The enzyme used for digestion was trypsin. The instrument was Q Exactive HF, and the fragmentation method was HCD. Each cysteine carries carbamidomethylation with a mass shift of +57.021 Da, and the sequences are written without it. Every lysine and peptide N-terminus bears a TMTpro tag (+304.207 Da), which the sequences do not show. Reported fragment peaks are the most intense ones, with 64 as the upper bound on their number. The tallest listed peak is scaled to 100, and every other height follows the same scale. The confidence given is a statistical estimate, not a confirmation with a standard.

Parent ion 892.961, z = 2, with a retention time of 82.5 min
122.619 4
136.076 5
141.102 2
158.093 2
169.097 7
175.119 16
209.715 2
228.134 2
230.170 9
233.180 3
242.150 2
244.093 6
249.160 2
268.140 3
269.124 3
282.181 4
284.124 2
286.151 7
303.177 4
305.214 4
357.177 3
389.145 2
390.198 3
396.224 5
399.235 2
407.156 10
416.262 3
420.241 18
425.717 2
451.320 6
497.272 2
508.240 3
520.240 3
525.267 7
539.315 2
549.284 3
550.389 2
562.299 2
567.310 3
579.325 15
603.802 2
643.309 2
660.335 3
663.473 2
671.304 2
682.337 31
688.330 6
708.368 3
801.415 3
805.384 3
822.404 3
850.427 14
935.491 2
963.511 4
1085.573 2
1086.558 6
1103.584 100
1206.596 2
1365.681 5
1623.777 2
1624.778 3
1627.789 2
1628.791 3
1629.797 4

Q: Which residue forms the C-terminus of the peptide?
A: Residue: arginine (R).

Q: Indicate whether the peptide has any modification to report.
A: No, nothing to report.

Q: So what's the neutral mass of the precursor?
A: 1783.907 Da, i.e. (m/z − 1.00728) × 2.

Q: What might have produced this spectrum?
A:
1. DFDPAINEYIQR	near certain

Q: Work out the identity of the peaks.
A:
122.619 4 ?
136.076 5 imm. Y
141.102 2 PA-CO internal
158.093 2 y1-NH3
169.097 7 PA internal
175.119 16 y1
209.715 2 ?
228.134 2 IN internal
230.170 9 ?
233.180 3 ?
242.150 2 IQ internal
244.093 6 NE internal
249.160 2 ?
268.140 3 ?
269.124 3 ?
282.181 4 PAI internal
284.124 2 DPA internal
286.151 7 y2-NH3
303.177 4 y2
305.214 4 cleaved tag
357.177 3 INE internal
389.145 2 NEY-H2O internal
390.198 3 ?
396.224 5 PAIN internal
399.235 2 y3-NH3
407.156 10 NEY internal
416.262 3 y3
420.241 18 b1
425.717 2 ?
451.320 6 ?
497.272 2 ?
508.240 3 ?
520.240 3 INEY internal
525.267 7 PAINE internal
539.315 2 a2
549.284 3 ?
550.389 2 ?
562.299 2 y4-NH3
567.310 3 b2
579.325 15 y4
603.802 2 ?
643.309 2 ?
660.335 3 ?
663.473 2 ?
671.304 2 ?
682.337 31 b3
688.330 6 PAINEY internal
708.368 3 y5
801.415 3 ?
805.384 3 y6-NH3
822.404 3 y6
850.427 14 b5
935.491 2 y7
963.511 4 b6
1085.573 2 y9-H2O
1086.558 6 y9-NH3
1103.584 100 y9
1206.596 2 b8
1365.681 5 y11
1623.777 2 ?
1624.778 3 ?
1627.789 2 ?
1628.791 3 ?
1629.797 4 ?

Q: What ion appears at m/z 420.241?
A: You are looking at b1 at m/z 420.241, which corresponds to the first residue (D), charge 1+.

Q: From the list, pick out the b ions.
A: b1, b2, b3, b5, b6 and b8.

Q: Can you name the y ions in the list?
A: y1, y2, y3, y4, y5, y6, y7, y9 and y11.

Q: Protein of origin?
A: Fructose-1,6-bisphosphatase 1 (Fbp1, P19112), residues 219 to 230.